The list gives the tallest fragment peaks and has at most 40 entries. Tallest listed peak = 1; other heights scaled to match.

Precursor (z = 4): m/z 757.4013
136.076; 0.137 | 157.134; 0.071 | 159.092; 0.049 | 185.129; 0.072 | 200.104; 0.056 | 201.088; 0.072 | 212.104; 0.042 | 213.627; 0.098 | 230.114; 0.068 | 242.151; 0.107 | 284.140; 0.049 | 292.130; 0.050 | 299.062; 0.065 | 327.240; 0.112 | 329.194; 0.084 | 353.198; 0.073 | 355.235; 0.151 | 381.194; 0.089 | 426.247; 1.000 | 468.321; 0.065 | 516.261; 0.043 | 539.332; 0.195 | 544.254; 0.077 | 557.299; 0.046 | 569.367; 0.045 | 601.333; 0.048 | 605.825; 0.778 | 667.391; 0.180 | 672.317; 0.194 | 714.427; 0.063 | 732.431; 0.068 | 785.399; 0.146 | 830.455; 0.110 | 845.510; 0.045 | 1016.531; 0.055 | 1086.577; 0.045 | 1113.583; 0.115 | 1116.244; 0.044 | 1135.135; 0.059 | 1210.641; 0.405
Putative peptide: ALGILTYLGQSAAEAQTQPPWYQLPPGR, high
Elemental formula: C139H212N36O40 | Monoisotopic mass: 3025.5662 Da | Matched intensity: 93% | Cleavages seen: 15 of 27 | Source protein: Leukocyte receptor cluster member 1 (LENG1, Q96BZ8) | Observed mass: 3025.576 Da | Residues the ladder does not order: A1-L2, G9-Q18, P26-R28
Matched peaks:
136.076; 0.137 [imm Y] | 157.134; 0.071 [a2] | 159.092; 0.049 [imm W] | 185.129; 0.072 [b2] | 200.104; 0.056 [AQ internal] | 201.088; 0.072 [AE internal] | 212.104; 0.042 [QT-H2O internal] | 213.627; 0.098 [y4²⁺] | 230.114; 0.068 [QT internal] | 242.151; 0.107 [b3] | 284.140; 0.049 [PW internal] | 292.130; 0.050 [YQ internal] | 299.062; 0.065 [?] | 327.240; 0.112 [a4] | 329.194; 0.084 [y3] | 353.198; 0.073 [?] | 355.235; 0.151 [b4] | 381.194; 0.089 [PPW internal] | 426.247; 1.000 [y4] | 468.321; 0.065 [b5] | 516.261; 0.043 [?] | 539.332; 0.195 [y5] | 544.254; 0.077 [PPWY internal] | 557.299; 0.046 [y9²⁺] | 569.367; 0.045 [b6] | 601.333; 0.048 [?] | 605.825; 0.778 [y10²⁺] | 667.391; 0.180 [y6] | 672.317; 0.194 [PPWYQ internal] | 714.427; 0.063 [b7-H2O] | 732.431; 0.068 [b7] | 785.399; 0.146 [PPWYQL internal] | 830.455; 0.110 [y7] | 845.510; 0.045 [b8] | 1016.531; 0.055 [y8] | 1086.577; 0.045 [?] | 1113.583; 0.115 [y9] | 1116.244; 0.044 [?] | 1135.135; 0.059 [?] | 1210.641; 0.405 [y10]

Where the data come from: Sample species: Homo sapiens. Proteolysis was carried out with trypsin. Dissociation method: HCD.